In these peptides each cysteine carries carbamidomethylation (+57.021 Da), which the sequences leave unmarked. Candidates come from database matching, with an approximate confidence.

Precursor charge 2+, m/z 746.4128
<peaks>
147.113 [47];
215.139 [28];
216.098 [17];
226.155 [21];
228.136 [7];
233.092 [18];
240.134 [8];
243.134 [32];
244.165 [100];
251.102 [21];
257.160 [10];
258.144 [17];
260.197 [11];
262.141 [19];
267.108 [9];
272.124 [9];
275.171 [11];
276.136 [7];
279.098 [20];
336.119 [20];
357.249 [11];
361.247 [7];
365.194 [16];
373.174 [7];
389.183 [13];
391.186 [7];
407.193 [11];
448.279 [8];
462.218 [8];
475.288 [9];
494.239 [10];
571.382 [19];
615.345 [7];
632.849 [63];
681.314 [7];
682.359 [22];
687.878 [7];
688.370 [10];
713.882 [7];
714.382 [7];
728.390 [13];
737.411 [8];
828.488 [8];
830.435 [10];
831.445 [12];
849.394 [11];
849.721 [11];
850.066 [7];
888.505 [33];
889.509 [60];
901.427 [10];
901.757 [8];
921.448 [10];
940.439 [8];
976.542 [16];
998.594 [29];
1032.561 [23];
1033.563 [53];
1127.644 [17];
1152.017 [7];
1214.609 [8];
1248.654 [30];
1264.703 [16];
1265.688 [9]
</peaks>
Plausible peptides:
#1 VQHEGLQEPLTLK (almost certain, 99%)
Elemental formula: C66H110N18O21
Theoretical neutral mass: 1490.8093 Da
Matched intensity: 27%
Backbone bonds with an ion: 8 of 12
Measured neutral mass: 1490.811 Da
Stretches of unproven order: V1-Q2, G5-L6, Q7-E8, P9-L10
Identified fragments: 147.113 -> y1; 228.136 -> b2; 260.197 -> y2; 361.247 -> y3; 365.194 -> b3; 494.239 -> b4; 571.382 -> y5; 632.849 -> y11^2; 687.878 -> y12-18^2; 688.370 -> y12-17^2; 737.411 -> p-18^2; 828.488 -> y7; 921.448 -> b8; 998.594 -> y9; 1127.644 -> y10; 1214.609 -> b11-18; 1264.703 -> y11

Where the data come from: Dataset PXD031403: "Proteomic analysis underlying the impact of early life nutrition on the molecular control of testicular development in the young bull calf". Species sampled: Bos taurus. Recorded for this sample: material: testes parenchyma. The proteins had been digested by trypsin. Spectra were recorded on Q Exactive using HCD fragmentation.